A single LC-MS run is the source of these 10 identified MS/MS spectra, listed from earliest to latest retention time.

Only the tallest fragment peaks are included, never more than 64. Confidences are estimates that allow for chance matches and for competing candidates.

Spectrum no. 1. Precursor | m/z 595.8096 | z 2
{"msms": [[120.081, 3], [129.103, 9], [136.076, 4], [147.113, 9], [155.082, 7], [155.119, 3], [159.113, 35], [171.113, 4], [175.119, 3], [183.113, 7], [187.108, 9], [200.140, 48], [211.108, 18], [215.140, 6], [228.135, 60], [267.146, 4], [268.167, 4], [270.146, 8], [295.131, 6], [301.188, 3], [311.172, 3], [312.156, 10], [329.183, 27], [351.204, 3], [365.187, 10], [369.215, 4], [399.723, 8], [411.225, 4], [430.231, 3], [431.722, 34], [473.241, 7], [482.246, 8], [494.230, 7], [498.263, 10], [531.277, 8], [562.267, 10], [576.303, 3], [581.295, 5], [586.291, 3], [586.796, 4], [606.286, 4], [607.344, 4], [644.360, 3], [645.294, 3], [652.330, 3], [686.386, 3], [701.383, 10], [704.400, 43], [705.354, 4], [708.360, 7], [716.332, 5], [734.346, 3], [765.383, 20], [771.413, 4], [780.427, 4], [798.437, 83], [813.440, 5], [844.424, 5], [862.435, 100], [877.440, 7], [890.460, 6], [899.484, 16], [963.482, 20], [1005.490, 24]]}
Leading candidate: NLTPGITEM(+15.99)AK, 99%
Assignments:
129.10  y1-H2O
147.11  y1
155.08  internal PG
171.11  internal GI
200.14  a2
211.11  b2-NH3
215.14  internal LT
228.14  b2
268.17  internal PGI
301.19  a3
311.17  b3-H2O
312.16  b3-NH3
329.18  b3
365.19  y3
369.22  internal LTPG
399.72  y8-CH4SO²⁺
430.23  y4-CH4SO
431.72  y8²⁺
473.24  y9-H2O²⁺
482.25  y9²⁺
494.23  y4
531.28  y5-CH4SO
644.36  y6-CH4SO
645.29  internal PGITEM(+15.99)
701.38  y7-CH4SO
708.36  y6
765.38  y7
798.44  y8-CH4SO
844.42  y8-H2O
862.44  y8
899.48  y9-CH4SO
963.48  y9

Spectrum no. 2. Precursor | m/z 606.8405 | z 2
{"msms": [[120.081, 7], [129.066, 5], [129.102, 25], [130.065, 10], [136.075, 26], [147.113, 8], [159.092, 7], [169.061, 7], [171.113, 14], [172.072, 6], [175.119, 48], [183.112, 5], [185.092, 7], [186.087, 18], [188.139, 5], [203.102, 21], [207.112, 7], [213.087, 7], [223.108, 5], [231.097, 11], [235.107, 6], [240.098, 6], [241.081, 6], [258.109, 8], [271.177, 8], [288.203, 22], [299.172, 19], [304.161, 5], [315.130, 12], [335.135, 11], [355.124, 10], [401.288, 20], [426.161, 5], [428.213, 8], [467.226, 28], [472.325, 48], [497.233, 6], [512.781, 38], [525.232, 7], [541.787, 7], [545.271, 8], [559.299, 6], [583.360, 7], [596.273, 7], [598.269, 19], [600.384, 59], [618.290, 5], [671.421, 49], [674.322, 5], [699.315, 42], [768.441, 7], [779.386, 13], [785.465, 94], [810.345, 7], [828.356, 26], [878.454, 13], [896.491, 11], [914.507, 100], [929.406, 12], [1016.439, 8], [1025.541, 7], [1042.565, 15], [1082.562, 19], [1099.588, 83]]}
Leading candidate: LGQENAQALLR, 99%
Assignments:
171.11  b2
175.12  y1
186.09  internal GQ
240.10  internal QE-H2O
258.11  internal QE
271.18  a3
288.20  y2
299.17  b3
315.13  internal GQE
401.29  y3
428.21  b4
472.33  y4
512.78  y9-H2O²⁺
525.23  b5-NH3
541.79  y10-NH3²⁺
583.36  y5-NH3
596.27  b6-NH3
600.38  y5
671.42  y6
768.44  y7-NH3
785.47  y7
896.49  y8-H2O
914.51  y8
1025.54  y9-NH3
1042.57  y9
1082.56  y10-NH3
1099.59  y10

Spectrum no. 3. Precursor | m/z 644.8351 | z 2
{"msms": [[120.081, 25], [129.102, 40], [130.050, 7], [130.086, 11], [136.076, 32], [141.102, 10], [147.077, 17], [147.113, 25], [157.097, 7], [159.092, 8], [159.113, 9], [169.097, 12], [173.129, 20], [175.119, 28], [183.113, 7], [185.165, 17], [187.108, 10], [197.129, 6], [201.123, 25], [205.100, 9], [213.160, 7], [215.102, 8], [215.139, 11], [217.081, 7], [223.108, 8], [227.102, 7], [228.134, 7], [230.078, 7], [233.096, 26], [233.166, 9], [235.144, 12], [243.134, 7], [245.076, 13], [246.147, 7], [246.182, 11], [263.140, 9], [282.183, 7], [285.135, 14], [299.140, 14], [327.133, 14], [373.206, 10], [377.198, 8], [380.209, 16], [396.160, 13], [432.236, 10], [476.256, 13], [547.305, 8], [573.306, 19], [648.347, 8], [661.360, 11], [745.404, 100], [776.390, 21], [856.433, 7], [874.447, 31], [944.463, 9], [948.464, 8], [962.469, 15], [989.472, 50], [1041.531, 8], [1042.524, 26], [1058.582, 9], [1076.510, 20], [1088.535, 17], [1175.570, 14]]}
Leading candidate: LSVDEPTGIAMR, 99%
Assignments:
173.13  a2
175.12  y1
183.11  b2-H2O
201.12  b2
282.18  b3-H2O
373.21  y7²⁺
377.20  y3
547.31  y5
648.35  y6
745.40  y7
856.43  y8-H2O
874.45  y8
989.47  y9
1088.54  y10
1175.57  y11

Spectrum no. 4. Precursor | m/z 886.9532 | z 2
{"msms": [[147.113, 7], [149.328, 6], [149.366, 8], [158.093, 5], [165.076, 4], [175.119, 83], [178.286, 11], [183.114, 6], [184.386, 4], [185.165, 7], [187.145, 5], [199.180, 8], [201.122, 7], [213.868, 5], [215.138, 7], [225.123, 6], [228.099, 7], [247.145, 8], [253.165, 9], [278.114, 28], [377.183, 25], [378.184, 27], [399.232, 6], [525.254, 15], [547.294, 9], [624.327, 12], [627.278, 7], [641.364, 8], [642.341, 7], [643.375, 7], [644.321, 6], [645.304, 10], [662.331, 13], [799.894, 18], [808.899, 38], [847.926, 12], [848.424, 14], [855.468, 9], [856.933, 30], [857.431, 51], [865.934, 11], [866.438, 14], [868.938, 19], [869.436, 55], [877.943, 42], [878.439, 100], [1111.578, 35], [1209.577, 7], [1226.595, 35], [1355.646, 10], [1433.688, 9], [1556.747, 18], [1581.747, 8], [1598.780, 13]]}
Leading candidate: IRELENQLDDESRR, 90%
Assignments:
158.09  y1-NH3
175.12  y1
253.17  b2-NH3
399.23  b3
547.29  y4
641.36  b5
662.33  y5
799.89  b13²⁺
866.44  b7-NH3
877.94  parent-H2O²⁺
878.44  parent-NH3²⁺
1111.58  b9
1209.58  b10-NH3
1226.60  b10
1355.65  b11
1581.75  b13-NH3
1598.78  b13

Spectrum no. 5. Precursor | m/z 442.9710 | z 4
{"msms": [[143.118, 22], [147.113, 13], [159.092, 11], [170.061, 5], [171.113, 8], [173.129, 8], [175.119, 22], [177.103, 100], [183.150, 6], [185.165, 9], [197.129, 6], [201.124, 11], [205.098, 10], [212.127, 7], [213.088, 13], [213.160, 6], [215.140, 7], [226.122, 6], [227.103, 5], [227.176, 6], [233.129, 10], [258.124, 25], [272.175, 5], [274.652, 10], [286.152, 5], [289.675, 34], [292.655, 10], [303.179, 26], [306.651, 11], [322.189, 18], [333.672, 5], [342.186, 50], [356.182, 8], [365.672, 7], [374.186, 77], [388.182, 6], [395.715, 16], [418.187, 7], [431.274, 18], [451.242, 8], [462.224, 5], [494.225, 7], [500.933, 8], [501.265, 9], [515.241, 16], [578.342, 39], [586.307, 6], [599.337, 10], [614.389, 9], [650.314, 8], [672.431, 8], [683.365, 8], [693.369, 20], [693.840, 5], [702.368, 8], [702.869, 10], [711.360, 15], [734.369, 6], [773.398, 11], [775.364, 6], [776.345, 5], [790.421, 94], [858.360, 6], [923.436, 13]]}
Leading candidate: GFPNRM(+15.99)PYPDFKQR, 99%
Assignments:
175.12  y1
177.10  a2
205.10  b2
213.09  internal PD
286.15  y2-NH3
289.68  y4²⁺
303.18  y2
395.72  y6²⁺
418.19  internal NRM(+15.99)
431.27  y3
515.24  internal PNRM(+15.99)
578.34  y4
693.37  y5
702.37  y11-CH4SO²⁺
702.87  y11-CH4SO²⁺ M+1
734.37  y11²⁺
773.40  y6-NH3
790.42  y6

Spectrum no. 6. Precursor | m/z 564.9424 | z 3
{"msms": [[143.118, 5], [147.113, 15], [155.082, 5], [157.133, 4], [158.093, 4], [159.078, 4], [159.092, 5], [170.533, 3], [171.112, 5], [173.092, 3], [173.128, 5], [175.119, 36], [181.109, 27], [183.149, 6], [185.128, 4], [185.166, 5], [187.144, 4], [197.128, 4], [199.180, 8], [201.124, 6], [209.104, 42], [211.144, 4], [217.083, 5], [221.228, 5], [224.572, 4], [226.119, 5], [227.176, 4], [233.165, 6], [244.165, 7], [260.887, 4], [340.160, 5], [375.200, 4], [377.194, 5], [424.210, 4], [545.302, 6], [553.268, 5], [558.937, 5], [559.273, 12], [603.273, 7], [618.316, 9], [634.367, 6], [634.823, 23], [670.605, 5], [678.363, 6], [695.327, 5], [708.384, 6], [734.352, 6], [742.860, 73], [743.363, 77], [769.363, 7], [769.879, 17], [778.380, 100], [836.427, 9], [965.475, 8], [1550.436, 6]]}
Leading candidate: HASEFREQYGIAER, 99%
Assignments:
143.12  internal GI-CO
157.13  internal IA-CO
158.09  y1-NH3
159.08  internal AS
171.11  internal GI
175.12  y1
181.11  a2
185.13  internal IA
209.10  b2
217.08  internal SE
375.20  y3
545.30  y5
558.94  parent-H2O³⁺
603.27  b10²⁺
634.82  y10²⁺
695.33  b12²⁺
734.35  y12-NH3²⁺
742.86  y12²⁺
743.36  y12²⁺ M+1
778.38  y13²⁺
836.43  y7
965.48  y8

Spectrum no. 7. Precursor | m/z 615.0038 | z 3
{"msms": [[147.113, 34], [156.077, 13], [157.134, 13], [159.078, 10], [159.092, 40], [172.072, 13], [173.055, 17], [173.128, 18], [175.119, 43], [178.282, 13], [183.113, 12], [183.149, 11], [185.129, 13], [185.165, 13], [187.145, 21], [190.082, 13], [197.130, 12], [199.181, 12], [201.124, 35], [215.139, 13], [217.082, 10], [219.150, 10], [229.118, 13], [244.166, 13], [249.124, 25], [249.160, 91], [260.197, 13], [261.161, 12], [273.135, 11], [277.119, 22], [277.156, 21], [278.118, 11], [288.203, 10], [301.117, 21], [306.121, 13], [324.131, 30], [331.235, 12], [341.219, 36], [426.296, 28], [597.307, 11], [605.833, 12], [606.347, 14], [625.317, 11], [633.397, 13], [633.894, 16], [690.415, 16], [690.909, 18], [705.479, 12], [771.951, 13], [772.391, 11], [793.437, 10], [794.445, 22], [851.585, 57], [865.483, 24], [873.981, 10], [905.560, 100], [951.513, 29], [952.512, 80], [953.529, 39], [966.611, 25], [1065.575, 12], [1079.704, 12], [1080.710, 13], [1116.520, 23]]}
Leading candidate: DGQYNWLDPLRPIKK, 99%
Assignments:
147.11  y1
159.09  imm W
173.06  b2
301.12  b3
426.30  y7²⁺
633.40  y10²⁺
633.89  y10²⁺ M+1
690.42  y11²⁺
771.95  y12²⁺
851.59  y7
966.61  y8
1079.70  y9
1080.71  y9 M+1

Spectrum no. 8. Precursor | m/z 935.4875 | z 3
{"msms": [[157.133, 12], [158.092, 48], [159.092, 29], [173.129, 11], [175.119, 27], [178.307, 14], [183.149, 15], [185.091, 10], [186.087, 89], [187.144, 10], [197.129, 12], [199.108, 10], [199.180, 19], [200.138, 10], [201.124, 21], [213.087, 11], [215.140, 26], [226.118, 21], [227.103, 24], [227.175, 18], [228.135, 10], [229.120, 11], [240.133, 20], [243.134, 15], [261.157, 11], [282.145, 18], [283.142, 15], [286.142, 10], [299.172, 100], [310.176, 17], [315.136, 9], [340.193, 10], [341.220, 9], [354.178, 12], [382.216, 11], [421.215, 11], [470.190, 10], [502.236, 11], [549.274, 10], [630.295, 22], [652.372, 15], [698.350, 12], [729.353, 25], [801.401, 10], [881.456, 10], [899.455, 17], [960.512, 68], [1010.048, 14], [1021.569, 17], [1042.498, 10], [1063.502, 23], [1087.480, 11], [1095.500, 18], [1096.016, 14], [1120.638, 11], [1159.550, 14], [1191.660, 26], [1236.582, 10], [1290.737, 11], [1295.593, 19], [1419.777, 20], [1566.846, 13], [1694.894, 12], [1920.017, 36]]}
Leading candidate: NAIEDGSVVPGAGAFEVAVNAALTEFKK, 90%
Assignments:
158.09  a2
186.09  b2
187.14  internal LT-CO
197.13  internal VP
201.12  internal EV-CO
215.14  internal LT
226.12  internal PGA
229.12  internal EV
243.13  internal IE
282.15  b3-NH3
299.17  b3
354.18  internal PGAGA
652.37  y5
960.51  y19²⁺
1010.05  y20²⁺
1021.57  y9
1120.64  y10
1191.66  y11
1290.74  y12
1419.78  y13
1566.85  y14
1694.89  y16
1920.02  y19

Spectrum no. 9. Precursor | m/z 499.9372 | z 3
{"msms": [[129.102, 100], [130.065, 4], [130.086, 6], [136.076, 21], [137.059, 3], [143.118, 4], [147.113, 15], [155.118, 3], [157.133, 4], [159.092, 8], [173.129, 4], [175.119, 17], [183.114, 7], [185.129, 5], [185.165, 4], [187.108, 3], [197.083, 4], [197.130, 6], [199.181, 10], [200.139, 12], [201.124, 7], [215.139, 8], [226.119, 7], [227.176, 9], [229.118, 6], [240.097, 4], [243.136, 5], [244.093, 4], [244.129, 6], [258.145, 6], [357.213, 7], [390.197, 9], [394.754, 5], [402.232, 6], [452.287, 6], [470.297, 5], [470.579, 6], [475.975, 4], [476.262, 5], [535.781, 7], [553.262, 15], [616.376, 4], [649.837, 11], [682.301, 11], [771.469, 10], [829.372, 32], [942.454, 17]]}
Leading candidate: AKLDKLFEYNEK, 99%
Assignments:
129.10  y1-H2O
130.09  y1-NH3
136.08  imm Y
147.11  y1
183.11  b2-NH3
200.14  b2
258.15  y2-H2O
357.21  internal KLD
390.20  y3
470.30  internal LDKL
535.78  y8²⁺
553.26  y4
649.84  y10²⁺
682.30  y5
829.37  y6
942.45  y7

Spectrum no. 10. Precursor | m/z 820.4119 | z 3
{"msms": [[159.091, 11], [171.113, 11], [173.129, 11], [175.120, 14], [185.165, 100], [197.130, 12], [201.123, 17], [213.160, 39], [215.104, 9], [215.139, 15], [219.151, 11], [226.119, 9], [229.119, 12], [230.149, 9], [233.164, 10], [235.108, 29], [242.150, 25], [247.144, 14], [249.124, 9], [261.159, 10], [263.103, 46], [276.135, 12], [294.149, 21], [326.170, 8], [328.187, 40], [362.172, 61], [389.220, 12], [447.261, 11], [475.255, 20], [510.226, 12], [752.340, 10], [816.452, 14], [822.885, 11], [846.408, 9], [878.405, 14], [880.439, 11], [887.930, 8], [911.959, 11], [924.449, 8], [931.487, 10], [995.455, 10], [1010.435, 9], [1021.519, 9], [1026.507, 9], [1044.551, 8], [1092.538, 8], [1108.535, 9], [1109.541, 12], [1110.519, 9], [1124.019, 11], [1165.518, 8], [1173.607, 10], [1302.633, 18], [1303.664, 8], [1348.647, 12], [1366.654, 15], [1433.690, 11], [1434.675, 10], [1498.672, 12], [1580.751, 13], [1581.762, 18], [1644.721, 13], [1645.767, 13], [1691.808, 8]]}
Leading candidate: LVDFVIQFMEEIDKEISEM(+15.99)K, 99%
Assignments:
185.17  a2
213.16  b2
230.15  y2-CH4SO
276.14  y2-H2O
294.15  y2
328.19  b3
362.17  internal VDF
389.22  internal IQF
447.26  a4
475.26  b4
510.23  y4
752.34  y6
822.89  y13²⁺
878.41  y14-NH3²⁺
880.44  y7
995.46  y8
1044.55  y9-CH4SO
1108.54  y9
1109.54  y9 M+1
1124.02  y18²⁺
1302.63  y11-CH4SO
1348.65  y11-H2O
1366.65  y11
1433.69  y12-CH4SO
1580.75  y13-CH4SO
1581.76  y13-CH4SO M+1
1644.72  y13

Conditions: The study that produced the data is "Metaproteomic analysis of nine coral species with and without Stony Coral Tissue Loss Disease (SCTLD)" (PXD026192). Sample conditions: organism: Pseudodiploria strigosa; material: coral nubbin (tissue with skeleton). The digest was prepared with trypsin. Acquisition instrument: Orbitrap Fusion Lumos.